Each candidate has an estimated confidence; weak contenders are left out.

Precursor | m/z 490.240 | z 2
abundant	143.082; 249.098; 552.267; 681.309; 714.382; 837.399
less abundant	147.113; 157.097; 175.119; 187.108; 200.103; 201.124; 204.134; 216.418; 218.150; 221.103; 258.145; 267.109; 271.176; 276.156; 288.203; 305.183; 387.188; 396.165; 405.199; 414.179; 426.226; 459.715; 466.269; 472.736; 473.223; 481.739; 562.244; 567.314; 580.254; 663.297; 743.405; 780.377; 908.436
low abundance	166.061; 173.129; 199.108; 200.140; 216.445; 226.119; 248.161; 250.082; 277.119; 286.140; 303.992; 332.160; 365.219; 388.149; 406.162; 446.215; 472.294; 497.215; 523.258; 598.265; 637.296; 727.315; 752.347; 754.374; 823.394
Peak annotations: 147.11 -> y1 +K, 276.16 -> y2 +E, 405.20 -> y3 +E, 552.27 -> y4 +F, 681.31 -> y5 +E, 780.38 -> y6 +V, 837.40 -> y7 +G, 908.44 -> y8 +A, 143.08 -> b2 +AA, 200.10 -> b3 +G, 258.15 -> y2-H2O, 387.19 -> y3-H2O, 663.30 -> y5-H2O, 157.10 -> int. GV, 277.12 -> int. EF, 286.14 -> int. GVE, 388.15 -> int. EFE-H2O, 406.16 -> int. EFE
Proposed sequence: AAGVEFEEK (prob. 0.99)
Calculated monoisotopic mass: 978.4658 Da
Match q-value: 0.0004
Observed mass: 978.465 Da
Order not shown by the fragments: none

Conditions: Taxon: Bos taurus. Experimental condition: material: testes parenchyma. The proteins underwent trypsin digestion. Acquisition details: instrument Q Exactive, fragmentation HCD.